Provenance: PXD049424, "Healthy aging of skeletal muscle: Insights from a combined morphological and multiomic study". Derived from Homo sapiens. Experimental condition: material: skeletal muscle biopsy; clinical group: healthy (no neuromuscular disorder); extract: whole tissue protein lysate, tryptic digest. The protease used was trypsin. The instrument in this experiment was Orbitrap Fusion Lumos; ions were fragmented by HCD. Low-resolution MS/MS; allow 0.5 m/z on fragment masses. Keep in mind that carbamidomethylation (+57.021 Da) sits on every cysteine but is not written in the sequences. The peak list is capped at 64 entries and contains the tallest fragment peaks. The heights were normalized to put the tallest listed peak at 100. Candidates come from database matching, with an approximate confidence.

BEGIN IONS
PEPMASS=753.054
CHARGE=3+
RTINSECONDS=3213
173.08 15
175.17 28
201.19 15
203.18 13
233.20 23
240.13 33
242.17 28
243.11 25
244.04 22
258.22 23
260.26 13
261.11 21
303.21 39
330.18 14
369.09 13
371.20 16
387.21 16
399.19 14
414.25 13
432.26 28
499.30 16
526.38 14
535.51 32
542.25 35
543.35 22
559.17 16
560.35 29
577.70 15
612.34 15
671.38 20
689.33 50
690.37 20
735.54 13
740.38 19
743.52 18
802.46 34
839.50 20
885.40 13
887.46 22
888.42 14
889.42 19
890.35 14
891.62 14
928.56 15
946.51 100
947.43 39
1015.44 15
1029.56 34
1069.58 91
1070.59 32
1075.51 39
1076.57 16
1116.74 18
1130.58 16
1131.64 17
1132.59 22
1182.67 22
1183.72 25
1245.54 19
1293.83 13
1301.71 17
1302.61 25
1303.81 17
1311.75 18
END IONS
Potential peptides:
1. IKLEQQVDDLEGSLEQEK(fo)K | 90%
Mods: formylation on K18
Elemental formula: C96H161N25O37
Calculated monoisotopic mass: 2256.1485 Da
Observed mass: 2256.140 Da
Stretches of unproven order: I1-K2, L3-E4, K18-K19
Annotation:
| m/z | ion |
|---|---|
| 946.51 | y8 |
| 1069.58 | b9 |
| 689.33 | y5 |
| 303.21 | y2 |
| 947.43 | y8+i |
| 1075.51 | y9 |
| 802.46 | y6 |
| 1070.59 | b9+i |
| 535.51 | b9^2 |
| 560.35 | y4 |
| 242.17 | b2 |
| 432.26 | y3 |
| 1182.67 | b10 |
| 887.46 | y15^2 |
| 839.50 | b7 |
| 671.38 | y5-H2O |
| 690.37 | y5+i |
| 889.42 | y7 |
| 740.38 | b6 |
| 1311.75 | b11 |
| 1076.57 | y9+i |
| 612.34 | b5 |
| 890.35 | y7+i |
| 526.38 | b9-H2O^2 |
| 414.25 | y3-H2O |